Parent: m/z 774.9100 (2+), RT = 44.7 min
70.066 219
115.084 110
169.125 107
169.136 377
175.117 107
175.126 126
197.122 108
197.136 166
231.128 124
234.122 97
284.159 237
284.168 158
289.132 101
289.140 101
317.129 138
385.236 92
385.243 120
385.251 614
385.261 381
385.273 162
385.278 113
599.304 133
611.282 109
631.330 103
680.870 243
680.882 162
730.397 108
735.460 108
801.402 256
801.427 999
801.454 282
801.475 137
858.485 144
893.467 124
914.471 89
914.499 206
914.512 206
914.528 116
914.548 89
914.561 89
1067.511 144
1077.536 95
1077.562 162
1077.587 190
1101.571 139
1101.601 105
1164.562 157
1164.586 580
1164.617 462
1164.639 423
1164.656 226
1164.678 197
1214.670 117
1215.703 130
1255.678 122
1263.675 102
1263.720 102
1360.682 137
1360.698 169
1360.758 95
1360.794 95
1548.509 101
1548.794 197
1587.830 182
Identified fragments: 175.117 -> y1 +R, 385.251 -> y3 +PL, 631.330 -> y5 +MD, 801.427 -> y7 +GL, 914.512 -> y8 +L, 1077.587 -> y9 +Y, 1164.617 -> y10 +S, 1263.675 -> y11 +V, 680.870 -> y12^2+ +P, 1164.562 -> b11, 284.159 -> int. PVS, 70.066 -> imm(P)
Shortlist: {"STPVSYLGLMDPLR": 0.99}
Elemental formula: C69H113N17O21S; Theoretical neutral mass: 1547.8018 Da; Explained intensity: 31%; Source protein: UvrABC system protein A (Q8GMI3); Location: 548-561; Protein's organism: Streptomyces globisporus

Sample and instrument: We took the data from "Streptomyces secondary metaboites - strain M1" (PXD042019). Organism: Streptomyces globisporus. Sample conditions: strain: M1 (rhizosphere isolate); material: mycelium (intracellular proteins); time: 3 days; extract: tryptic/Lys-C peptides of TCA-precipitated protein. The sample was digested using trypsin. The instrument was TripleTOF 5600.